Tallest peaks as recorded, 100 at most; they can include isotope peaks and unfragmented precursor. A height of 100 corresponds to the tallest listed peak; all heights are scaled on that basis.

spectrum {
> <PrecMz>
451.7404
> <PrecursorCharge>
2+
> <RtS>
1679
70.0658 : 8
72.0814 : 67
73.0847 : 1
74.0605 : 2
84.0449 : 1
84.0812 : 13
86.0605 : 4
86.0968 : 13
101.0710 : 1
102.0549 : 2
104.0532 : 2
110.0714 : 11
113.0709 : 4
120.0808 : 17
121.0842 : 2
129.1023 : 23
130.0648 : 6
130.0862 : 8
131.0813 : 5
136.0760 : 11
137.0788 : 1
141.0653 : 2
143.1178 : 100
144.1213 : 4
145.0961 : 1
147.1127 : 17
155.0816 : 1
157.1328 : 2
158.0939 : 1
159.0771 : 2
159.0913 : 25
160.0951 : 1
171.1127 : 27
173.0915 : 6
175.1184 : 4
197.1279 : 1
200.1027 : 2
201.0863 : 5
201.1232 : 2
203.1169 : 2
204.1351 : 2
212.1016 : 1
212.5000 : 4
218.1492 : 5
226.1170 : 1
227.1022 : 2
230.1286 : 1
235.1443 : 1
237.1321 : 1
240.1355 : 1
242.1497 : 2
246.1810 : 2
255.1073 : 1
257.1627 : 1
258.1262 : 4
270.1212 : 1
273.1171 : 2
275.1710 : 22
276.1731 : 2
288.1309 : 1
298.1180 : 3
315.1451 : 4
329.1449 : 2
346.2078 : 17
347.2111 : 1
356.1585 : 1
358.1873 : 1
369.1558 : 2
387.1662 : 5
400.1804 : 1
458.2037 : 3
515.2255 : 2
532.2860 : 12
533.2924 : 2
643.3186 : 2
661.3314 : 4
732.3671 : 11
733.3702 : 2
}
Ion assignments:
y1+ +K 147.1127
y2+ +A 218.1492
y3+ +G 275.1710
y4+ +A 346.2078
y5+ +W 532.2860
y6+ +E 661.3314
y7+ +A 732.3671
b2+ +AV 171.1127
b3+ +A 242.1497
y1-H2O+ 129.1023
y1-NH3+ 130.0862
y2-NH3+ 201.1232
y3-H2O+ 257.1627
y6-H2O+ 643.3186
a2+ 143.1178
internal-AE-CO 173.0915
internal-AGA 200.1027
internal-AE 201.0863
internal-WAG 315.1451
internal-AEW-H2O 369.1558
internal-AEW 387.1662
internal-AEWA 458.2037
immonium V 72.0814
immonium E-H2O 84.0449
immonium K-NH3 84.0812
immonium E 102.0549
immonium W 159.0913
immonium V isotope 73.0847
a2+ isotope 144.1213
immonium W isotope 160.0951
y3+ isotope 276.1731
y4+ isotope 347.2111
y5+ isotope 533.2924
y7+ isotope 733.3702
First choice: AVAEWAGAK [almost certain]
Formula: C41H63N11O12 | Explained intensity: 74% | Bonds covered: 7 of 8 | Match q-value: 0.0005 | Precursor neutral mass: 901.466 Da

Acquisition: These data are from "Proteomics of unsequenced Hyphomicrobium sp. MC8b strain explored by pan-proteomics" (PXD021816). The sample was obtained from Hyphomicrobium sp. MC8b. Recorded for this sample: strain: MC8b; material: cells; medium: mineral minimal medium; time: exponential phase; genome: PRJEB40967. Enzyme used for proteolysis: trypsin. Instrument of acquisition: Q Exactive HF.